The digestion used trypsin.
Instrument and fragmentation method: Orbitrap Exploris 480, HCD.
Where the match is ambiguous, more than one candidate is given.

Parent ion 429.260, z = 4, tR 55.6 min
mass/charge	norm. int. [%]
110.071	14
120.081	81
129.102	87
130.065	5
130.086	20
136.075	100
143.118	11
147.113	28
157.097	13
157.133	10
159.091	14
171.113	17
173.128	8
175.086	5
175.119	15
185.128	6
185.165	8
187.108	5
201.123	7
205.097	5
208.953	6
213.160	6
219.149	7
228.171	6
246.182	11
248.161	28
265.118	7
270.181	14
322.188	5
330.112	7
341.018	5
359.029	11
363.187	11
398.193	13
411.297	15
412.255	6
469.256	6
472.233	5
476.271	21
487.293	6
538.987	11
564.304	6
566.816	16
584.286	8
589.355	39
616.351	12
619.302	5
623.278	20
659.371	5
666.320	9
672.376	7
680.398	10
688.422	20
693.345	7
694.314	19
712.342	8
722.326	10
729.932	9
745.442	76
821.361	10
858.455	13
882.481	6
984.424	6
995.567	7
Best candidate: VGVVKVHLFRPFSTK [very high]
PTMs: none; Molecular formula: C82H132N22O18; Explained intensity: 35%; Bonds covered: 10 of 14; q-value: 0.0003; Measured neutral mass: 1713.011 Da; Order taken from the database: F9-S13
Explained peaks: 110.071 is immonium H, 120.081 is immonium F, 129.102 is a2, 130.086 is y1-17, 147.113 is y1, 157.097 is b2, 228.171 is a3, 248.161 is y2, 538.987 is y14(3+), 566.816 is y9(2+), 616.351 is y10(2+), 680.398 is y11(2+), 729.932 is y12(2+), 882.481 is y7, 995.567 is y8